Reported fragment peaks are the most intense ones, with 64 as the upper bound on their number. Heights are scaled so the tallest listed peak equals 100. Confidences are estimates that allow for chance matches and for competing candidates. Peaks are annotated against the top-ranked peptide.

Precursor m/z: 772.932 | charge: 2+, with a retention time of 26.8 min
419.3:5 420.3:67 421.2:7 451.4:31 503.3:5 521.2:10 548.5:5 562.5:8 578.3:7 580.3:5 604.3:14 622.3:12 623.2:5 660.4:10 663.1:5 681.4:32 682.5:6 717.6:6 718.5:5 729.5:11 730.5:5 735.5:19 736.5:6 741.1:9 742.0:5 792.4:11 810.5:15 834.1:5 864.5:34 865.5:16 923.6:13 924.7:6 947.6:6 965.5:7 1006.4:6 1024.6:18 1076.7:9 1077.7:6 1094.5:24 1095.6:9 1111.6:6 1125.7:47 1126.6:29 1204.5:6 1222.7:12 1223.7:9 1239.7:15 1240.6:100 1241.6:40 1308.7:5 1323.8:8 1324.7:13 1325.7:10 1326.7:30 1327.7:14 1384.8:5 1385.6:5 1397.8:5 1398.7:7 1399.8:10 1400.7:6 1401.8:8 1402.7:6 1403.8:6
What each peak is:
451.4 y1 +K(+304.21)
580.3 y2 +E
681.4 y3 +T
810.5 y4 +E
923.6 y5 +L
1024.6 y6 +T
1125.7 y7 +T
420.3 b1 +(+304.21)-D
521.2 b2 +T
622.3 b3 +T
735.5 b4 +L
864.5 b5 +E
965.5 b6 +T
1094.5 b7 +E
562.5 y2-H2O
792.4 y4-H2O
503.3 b2-H2O
604.3 b3-H2O
947.6 b6-H2O
421.2 b1 M+1
623.2 b3 M+1
682.5 y3 M+1
736.5 b4 M+1
865.5 b5 M+1
924.7 y5 M+1
1095.6 b7 M+1
1126.6 y7 M+1
Match: (+304.21)-DTTLETEK(+304.21) - secure, 99%
PTMs: an iTRAQ 8-plex tag on the N-terminus and an iTRAQ 8-plex tag on K8
Molecular formula: C52[13C]14H113N15[15N]2O24
Calculated mass: 1543.8555 Da
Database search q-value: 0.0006
Order not fixed by the main ion series: none

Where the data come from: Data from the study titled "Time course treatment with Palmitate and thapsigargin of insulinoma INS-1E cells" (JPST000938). This sample is of Rattus rattus origin. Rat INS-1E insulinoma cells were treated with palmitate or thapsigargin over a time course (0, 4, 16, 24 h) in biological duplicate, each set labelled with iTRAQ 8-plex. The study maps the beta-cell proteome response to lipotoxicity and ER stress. The sample: material: INS-1E insulinoma cells; strain: INS-1E. The proteins had been digested by trypsin. Instrument = LTQ Orbitrap Velos; fragmentation = CID. Fragments were measured at unit resolution, so match them within 0.5 m/z.